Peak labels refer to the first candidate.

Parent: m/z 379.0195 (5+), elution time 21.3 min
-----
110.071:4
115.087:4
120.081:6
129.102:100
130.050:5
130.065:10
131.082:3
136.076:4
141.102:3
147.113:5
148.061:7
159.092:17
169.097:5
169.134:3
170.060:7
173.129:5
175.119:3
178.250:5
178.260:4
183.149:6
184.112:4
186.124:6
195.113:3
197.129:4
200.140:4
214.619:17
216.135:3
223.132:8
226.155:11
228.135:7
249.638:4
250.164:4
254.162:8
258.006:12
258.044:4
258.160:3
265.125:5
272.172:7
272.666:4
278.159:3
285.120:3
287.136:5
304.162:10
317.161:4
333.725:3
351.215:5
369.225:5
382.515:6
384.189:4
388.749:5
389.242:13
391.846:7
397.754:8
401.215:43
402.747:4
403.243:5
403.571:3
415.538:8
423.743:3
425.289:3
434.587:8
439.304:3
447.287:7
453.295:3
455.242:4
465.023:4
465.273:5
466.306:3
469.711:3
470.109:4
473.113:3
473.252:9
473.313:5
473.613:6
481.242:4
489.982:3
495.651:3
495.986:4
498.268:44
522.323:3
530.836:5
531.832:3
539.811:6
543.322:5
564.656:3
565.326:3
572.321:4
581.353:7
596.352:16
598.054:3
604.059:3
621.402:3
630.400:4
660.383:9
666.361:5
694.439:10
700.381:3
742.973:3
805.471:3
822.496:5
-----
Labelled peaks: y1 at 148.061, y2 at 304.162, y3 at 401.215, y4 at 498.268, y4^2+ at 249.638, y6 at 666.361, y9^2+ at 539.811, y10^2+ at 596.352, y11^2+ at 660.383, y12^3+ at 473.613, b2 at 186.124, b4 at 473.252, b5 at 572.321, b6 at 700.381, b12^3+ at 465.273, y1-H2O at 130.050, y2-NH3 at 287.136, y3-NH3 at 384.189, y4-NH3 at 481.242, b2-NH3 at 169.097, b4-H2O at 455.242, internal PPR at 351.215, immonium W at 159.092
Rank 1: KGTWVQLKRQPAPPRE
Est. probability: 0.99
Not ruled out: n/a
Modifications: none
Error: +1.2 ppm
Intensity explained: 32%
Bond coverage: 10 of 15
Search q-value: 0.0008
Measured neutral mass: 1890.061 Da
Stretches of unproven order: K1-G2, T3-W4, K8-Q10, P11-A12

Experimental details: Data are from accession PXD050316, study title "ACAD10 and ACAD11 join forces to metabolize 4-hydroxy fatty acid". Material from Homo sapiens was analysed. HA/SBP-tagged ACAD10 affinity-purified from HepG2 lysate with anti-HA or streptavidin beads; S-Trap digestion with trypsin/LysC; nano-LC reversed-phase C18 gradient; Orbitrap Fusion Lumos DDA with HCD, Orbitrap MS1/MS2; Proteome Discoverer Sequest search. The sample: material: cell lysate affinity pull-down; extract: anti-HA pull-down. These are HCD spectra acquired on Orbitrap Fusion Lumos.